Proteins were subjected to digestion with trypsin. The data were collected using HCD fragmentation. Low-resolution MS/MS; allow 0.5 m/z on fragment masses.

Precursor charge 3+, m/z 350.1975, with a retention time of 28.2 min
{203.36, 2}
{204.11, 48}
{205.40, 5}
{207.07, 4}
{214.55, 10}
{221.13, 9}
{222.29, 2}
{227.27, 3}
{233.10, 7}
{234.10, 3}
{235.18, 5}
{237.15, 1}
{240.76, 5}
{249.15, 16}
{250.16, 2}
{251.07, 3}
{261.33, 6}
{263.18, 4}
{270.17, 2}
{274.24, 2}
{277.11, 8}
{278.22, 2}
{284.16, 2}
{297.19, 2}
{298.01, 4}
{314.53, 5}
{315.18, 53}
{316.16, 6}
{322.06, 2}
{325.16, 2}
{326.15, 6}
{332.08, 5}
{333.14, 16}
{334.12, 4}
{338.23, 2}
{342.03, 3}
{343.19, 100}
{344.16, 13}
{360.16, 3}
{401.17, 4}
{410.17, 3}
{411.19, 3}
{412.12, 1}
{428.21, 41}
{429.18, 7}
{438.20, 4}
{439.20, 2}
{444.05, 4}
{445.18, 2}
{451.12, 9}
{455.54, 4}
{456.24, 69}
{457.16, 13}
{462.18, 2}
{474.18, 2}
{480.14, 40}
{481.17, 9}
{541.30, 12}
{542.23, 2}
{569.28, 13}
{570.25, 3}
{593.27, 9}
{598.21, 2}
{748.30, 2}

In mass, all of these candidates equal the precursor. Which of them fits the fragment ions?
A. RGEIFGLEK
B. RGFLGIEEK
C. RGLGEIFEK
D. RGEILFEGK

Final answer: D, RGEILFEGK.

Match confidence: very strong
Ion assignments: 204.11 [y2], 333.14 [y3], 480.14 [y4], 240.76 [y4^2+], 593.27 [y5], 297.19 [y5^2+], 343.19 [b3], 456.24 [b4], 569.28 [b5], 326.15 [b3-NH3], 315.18 [a3], 457.16 [b4 iso1], 481.17 [y4 iso1], 570.25 [b5 iso1]